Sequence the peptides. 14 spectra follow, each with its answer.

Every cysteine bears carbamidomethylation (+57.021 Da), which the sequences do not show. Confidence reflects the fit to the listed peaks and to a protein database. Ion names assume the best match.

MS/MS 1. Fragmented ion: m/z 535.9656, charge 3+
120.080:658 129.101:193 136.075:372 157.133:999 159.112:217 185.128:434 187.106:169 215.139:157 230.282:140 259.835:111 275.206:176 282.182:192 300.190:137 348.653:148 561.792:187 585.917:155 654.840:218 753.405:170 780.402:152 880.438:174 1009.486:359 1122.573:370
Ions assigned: 120.080: immonium F | 129.101: y1-H2O | 157.133: a2 | 185.128: b2 | 187.106: y3-NH3 2+ | 275.206: y2 | 282.182: int ISV-H2O | 300.190: int ISV | 561.792: y9 2+ | 654.840: y11 2+ | 880.438: y7 | 1009.486: y8 | 1122.573: y9
Interpretation: ALISVLETFQNDKK
Certainty: highly likely, 90%

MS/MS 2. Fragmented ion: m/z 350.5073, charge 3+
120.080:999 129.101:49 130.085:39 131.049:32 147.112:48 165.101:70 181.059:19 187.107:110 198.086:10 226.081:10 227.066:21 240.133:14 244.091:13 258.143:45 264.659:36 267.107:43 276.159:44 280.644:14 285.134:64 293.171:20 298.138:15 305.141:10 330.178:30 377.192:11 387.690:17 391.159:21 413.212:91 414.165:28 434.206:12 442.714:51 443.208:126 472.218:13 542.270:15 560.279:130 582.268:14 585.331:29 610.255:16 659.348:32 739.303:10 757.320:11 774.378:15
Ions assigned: 120.080: immonium F | 129.101: y1-H2O | 130.085: y1-NH3 | 147.112: y1 | 244.091: int QD | 258.143: y2-H2O | 267.107: int HE | 280.644: y4 2+ | 285.134: int FH | 330.178: y5 2+ | 387.690: y6 2+ | 391.159: b3 | 413.212: y3 | 442.714: y7-H2O 2+ | 443.208: y7-NH3 2+ | 472.218: b4-H2O | 542.270: y4-H2O | 560.279: y4 | 659.348: y5 | 757.320: b6-NH3 | 774.378: y6
Interpretation: FQDVFHEK
Certainty: almost certain, 99%

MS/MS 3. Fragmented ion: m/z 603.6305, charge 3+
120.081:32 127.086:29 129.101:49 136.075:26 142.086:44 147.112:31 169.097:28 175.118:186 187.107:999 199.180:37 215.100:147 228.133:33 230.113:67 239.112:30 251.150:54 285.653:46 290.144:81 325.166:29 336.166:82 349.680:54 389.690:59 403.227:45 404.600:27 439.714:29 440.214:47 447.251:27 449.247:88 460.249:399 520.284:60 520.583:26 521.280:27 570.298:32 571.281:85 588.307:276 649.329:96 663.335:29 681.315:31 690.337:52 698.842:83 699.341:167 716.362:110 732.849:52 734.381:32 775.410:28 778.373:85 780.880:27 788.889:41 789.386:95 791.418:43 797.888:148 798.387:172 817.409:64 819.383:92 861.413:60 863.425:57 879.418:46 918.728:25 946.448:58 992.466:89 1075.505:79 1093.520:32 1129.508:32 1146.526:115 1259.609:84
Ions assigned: 175.118: y1 | 187.107: a2 | 215.100: b2 | 230.113: int TQ | 239.112: int TH | 251.150: int HL | 285.653: y5-H2O 2+ | 290.144: y2 | 336.166: int PTH | 349.680: y6-H2O 2+ | 403.227: y3 | 449.247: int PTHL | 460.249: y4 | 520.284: int PTHLA | 570.298: y5-H2O | 571.281: y5-NH3 | 588.307: y5 | 649.329: int PTHLAE | 663.335: b6 | 690.337: y12-NH3 2+ | 698.842: y12 2+ | 699.341: y6-NH3 | 716.362: y6 | 734.381: b7 | 788.889: y14-H2O 2+ | 789.386: y14-NH3 2+ | 797.888: y14 2+ | 798.387: y14 2+ iso1 | 817.409: y7 | 863.425: b8 | 946.448: y8 | 992.466: b9 | 1075.505: y9 | 1093.520: b10 | 1129.508: y10-NH3 | 1146.526: y10 | 1259.609: y11
Interpretation: DVPTHLAEETQQGLDR
Certainty: almost certain, 99%

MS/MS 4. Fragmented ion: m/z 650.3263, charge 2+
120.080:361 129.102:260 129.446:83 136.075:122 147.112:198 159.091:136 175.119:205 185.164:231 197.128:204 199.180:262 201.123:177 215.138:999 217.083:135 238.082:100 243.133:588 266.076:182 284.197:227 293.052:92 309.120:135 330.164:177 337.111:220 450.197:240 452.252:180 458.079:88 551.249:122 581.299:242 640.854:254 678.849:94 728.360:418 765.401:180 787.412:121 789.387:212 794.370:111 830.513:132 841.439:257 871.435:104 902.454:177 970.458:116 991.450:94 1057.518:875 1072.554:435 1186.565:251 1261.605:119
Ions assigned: 120.080: immonium F | 129.102: y1-H2O | 147.112: y1 | 201.123: y2-NH3 | 215.138: a2 | 217.083: int ES | 243.133: b2 | 330.164: b3 | 452.252: y4 | 581.299: y5 | 728.360: y6 | 841.439: y7 | 1057.518: y9 | 1186.565: y10
Interpretation: IESEIFESFAK
Certainty: almost certain, 99%

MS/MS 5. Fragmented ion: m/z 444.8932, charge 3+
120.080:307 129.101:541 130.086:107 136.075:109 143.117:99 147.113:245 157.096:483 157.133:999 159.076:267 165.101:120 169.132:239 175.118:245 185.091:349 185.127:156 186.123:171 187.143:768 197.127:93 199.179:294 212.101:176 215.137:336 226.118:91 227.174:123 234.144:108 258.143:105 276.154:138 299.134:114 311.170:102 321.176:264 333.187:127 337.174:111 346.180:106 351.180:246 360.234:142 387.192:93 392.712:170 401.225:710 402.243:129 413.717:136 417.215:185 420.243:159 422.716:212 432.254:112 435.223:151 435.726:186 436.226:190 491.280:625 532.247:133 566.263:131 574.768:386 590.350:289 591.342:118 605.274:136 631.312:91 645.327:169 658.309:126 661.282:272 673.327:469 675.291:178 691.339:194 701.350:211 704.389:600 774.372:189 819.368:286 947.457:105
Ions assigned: 129.101: y1-H2O | 130.086: y1-NH3 | 147.113: y1 | 157.133: a2 | 185.127: b2 | 258.143: y2-H2O | 276.154: y2 | 566.263: y10-NH3 2+ | 574.768: y10 2+ | 605.274: y5 | 631.312: y11 2+ | 819.368: y7 | 947.457: y8
Interpretation: AISNKDVEAEEK
Certainty: almost certain, 99%

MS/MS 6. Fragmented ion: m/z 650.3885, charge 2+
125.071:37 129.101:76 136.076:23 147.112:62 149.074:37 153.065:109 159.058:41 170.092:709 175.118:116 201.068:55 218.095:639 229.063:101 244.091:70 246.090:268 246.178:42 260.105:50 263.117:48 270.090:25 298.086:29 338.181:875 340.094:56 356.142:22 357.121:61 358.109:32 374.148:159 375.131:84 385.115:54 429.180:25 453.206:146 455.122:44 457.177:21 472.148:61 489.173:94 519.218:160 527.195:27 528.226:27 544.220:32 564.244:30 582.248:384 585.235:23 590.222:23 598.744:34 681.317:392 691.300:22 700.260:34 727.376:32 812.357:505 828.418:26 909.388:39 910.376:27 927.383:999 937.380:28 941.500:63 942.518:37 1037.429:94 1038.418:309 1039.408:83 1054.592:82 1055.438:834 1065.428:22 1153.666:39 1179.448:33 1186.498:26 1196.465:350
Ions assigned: 129.101: a2 | 147.112: y1 | 246.178: y2 | 727.376: b7 | 828.418: b8 | 941.500: b9 | 1054.592: b10 | 1153.666: b11
Interpretation: VGGRLEDTILVK
Certainty: highly likely, 90%

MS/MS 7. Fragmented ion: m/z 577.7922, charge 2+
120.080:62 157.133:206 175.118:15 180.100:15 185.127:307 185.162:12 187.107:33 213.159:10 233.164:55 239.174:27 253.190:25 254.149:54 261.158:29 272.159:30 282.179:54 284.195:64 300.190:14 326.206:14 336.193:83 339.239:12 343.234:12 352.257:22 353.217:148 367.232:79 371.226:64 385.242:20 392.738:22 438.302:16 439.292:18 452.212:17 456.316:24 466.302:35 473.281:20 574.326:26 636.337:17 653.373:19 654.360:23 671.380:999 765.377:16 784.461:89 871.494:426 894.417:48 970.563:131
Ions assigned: 120.080: immonium F | 233.164: a2 | 261.158: b2 | 452.212: y4 | 636.337: y6 | 765.377: y7 | 894.417: y8
Interpretation: FLEELASMSK
Certainty: highly likely, 90%

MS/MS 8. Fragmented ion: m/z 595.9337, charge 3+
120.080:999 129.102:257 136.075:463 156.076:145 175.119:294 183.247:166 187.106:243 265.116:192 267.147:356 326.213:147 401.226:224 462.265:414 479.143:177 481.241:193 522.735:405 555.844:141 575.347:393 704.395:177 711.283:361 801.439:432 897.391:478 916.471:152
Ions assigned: 136.075: immonium Y | 175.119: y1 | 265.116: a2 | 401.226: y7 2+ | 462.265: y4 | 479.143: int SEM[+15.9949]D | 575.347: y5 | 704.395: y6 | 801.439: y7 | 916.471: y8
Interpretation: YESEM[+15.9949]DVDPELSSIR
Certainty: highly likely, 90%

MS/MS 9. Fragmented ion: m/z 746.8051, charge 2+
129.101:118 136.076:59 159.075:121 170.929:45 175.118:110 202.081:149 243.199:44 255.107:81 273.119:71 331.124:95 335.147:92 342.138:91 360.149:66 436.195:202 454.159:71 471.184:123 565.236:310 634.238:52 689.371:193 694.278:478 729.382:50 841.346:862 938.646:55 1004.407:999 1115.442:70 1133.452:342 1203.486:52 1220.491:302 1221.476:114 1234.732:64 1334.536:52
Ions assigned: 136.076: immonium Y | 159.075: b2 | 175.118: y1 | 202.081: int SN | 255.107: b3-H2O | 273.119: b3 | 331.124: int NSE | 335.147: y2 | 342.138: b4-H2O | 360.149: b4 | 436.195: y3 | 471.184: b5-H2O | 565.236: y4 | 634.238: b6-H2O | 694.278: y5 | 841.346: y6 | 1004.407: y7 | 1115.442: y8-H2O | 1133.452: y8 | 1220.491: y9 | 1334.536: y10
Interpretation: ASNSEYFEETCR
Certainty: almost certain, 99%

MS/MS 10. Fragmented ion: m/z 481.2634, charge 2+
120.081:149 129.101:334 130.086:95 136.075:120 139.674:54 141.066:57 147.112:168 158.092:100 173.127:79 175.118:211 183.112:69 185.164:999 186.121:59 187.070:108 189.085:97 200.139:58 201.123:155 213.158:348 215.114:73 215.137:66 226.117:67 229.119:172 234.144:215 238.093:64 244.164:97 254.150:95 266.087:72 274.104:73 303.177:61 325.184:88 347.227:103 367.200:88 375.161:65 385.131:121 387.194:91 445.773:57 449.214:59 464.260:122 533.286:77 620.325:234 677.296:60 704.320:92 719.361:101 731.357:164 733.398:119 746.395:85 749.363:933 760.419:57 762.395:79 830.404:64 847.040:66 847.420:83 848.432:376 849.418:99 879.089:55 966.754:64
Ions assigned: 129.101: y1-H2O | 130.086: y1-NH3 | 147.112: y1 | 173.127: int IS-CO | 183.112: int IS-H2O | 185.164: a2 | 187.070: int GE | 201.123: int IS | 213.158: b2 | 229.119: int VE | 234.144: y2 | 274.104: int ESG | 347.227: y3 | 533.286: y5 | 620.325: y6 | 731.357: y7-H2O | 749.363: y7 | 848.432: y8
Interpretation: IVESGEISK
Certainty: almost certain, 99%

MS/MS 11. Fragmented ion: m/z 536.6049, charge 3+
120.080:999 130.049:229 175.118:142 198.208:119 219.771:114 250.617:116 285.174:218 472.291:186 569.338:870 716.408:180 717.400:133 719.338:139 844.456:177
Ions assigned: 120.080: immonium F | 130.049: b1 | 175.118: y1 | 285.174: y5 2+ | 472.291: y4 | 569.338: y5 | 716.408: y6
Interpretation: [+42.0106]-SEFSQTAVFPSLPR
Certainty: highly likely, 90%

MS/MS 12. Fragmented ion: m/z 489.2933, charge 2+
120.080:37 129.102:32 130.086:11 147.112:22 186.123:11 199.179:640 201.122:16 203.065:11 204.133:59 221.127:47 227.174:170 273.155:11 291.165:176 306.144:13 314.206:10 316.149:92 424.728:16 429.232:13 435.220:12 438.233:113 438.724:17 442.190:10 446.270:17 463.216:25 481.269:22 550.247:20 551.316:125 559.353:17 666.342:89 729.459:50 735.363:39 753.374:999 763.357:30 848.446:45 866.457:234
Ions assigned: 120.080: immonium F | 221.127: a2 | 306.144: b3 | 446.270: y4 | 559.353: y5 | 729.459: y7
Interpretation: TFGLIGTIR
Certainty: highly likely, 90%

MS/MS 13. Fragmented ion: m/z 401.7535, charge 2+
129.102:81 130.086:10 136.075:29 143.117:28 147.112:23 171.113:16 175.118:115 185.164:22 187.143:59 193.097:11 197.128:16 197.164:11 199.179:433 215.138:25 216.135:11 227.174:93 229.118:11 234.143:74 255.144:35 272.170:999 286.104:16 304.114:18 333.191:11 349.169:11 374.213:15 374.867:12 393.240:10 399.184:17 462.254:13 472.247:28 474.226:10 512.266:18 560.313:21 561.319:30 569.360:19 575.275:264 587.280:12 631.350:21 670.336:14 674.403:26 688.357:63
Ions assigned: 129.102: y1-H2O | 130.086: y1-NH3 | 147.112: y1 | 216.135: y2-H2O | 234.143: y2 | 349.169: y3 | 393.240: precursor-NH3 2+ | 462.254: y4 | 561.319: y5 | 569.360: b5 | 674.403: y6
Interpretation: KLVIDSK
Certainty: highly likely, 90%

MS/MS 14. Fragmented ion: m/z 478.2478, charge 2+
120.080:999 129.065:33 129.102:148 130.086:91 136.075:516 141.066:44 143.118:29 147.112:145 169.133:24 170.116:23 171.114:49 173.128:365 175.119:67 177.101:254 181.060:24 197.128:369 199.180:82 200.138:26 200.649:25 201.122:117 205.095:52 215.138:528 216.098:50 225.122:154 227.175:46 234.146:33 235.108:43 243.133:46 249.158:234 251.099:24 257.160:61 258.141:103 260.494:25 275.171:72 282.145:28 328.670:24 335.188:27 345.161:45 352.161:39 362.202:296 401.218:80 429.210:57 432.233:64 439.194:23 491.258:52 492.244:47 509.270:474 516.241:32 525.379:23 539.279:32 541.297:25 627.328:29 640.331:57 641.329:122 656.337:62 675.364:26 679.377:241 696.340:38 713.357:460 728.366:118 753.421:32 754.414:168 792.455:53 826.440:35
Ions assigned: 120.080: immonium F | 129.102: y1-H2O | 130.086: y1-NH3 | 143.118: int LG-CO | 147.112: y1 | 171.114: int LG | 177.101: int GF-CO | 205.095: int GF | 215.138: a2 | 216.098: int SQ | 225.122: b2-H2O | 235.108: int FS | 243.133: b2 | 257.160: y2-H2O | 258.141: y2-NH3 | 275.171: y2 | 282.145: b3-H2O | 328.670: y5 2+ | 362.202: y3 | 429.210: b4-H2O | 439.194: int GFFS | 491.258: y4-H2O | 492.244: y4-NH3 | 509.270: y4 | 656.337: y5 | 696.340: y6-NH3 | 713.357: y6 | 826.440: y7
Interpretation: ELGFFSQK
Certainty: almost certain, 99%

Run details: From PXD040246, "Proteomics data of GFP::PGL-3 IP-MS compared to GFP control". The biological source of the sample is Caenorhabditis elegans. Cleaved with trypsin. The measurements used Orbitrap Exploris 480 as the mass spectrometer and HCD for fragmentation.